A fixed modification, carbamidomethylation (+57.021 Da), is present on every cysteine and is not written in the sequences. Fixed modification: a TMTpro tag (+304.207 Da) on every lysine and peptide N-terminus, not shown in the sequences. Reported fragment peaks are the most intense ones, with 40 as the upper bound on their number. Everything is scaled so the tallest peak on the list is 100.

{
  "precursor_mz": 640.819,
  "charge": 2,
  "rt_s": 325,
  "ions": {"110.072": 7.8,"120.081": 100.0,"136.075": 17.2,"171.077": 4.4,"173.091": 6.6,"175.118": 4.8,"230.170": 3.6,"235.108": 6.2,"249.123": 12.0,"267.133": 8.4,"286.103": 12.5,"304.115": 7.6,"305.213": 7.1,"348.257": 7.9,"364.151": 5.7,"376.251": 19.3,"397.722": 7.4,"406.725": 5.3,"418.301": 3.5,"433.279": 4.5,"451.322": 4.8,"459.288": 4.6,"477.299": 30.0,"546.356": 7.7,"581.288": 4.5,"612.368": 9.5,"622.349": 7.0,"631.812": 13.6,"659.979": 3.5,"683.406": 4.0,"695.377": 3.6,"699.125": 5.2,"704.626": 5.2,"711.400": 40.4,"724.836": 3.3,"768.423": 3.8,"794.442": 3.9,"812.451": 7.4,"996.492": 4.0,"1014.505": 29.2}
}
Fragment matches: y2 = 267.133; b1 = 376.251; b2 = 477.299; b4 = 711.400; b5 = 812.451; b7 = 1014.505; y2-H2O = 249.123; y3-H2O = 364.151; b2-H2O = 459.288; b3-H2O = 622.349; b5-H2O = 794.442; b7-H2O = 996.492; a1 = 348.257; a3 = 612.368; a4 = 683.406; precursor-H2O^2 = 631.812; AT internal = 173.091; YA internal = 235.108; TSD-H2O internal = 286.103; TSD internal = 304.115; imm F = 120.081; imm Y = 136.075; intact tag = 305.213
Top candidate: ATYATSDFT
Estimated probability: 99%
Could also be: nothing close
Chemical formula: C51[13C]7H86N10[15N]2O20 | Bond coverage: 5 of 8 | Protein match: Protease 1 (P15636) | Species: Achromobacter lyticus | Observed mass: 1279.623 Da

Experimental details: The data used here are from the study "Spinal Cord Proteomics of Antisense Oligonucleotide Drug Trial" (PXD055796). Sample species: Homo sapiens. The sample: run type: fraction series; material: spinal cord tissue; extract: high-pH reversed-phase peptide fraction; fraction: 54. enzyme=trypsin. Fragment spectra were generated by HCD and measured on Orbitrap Astral.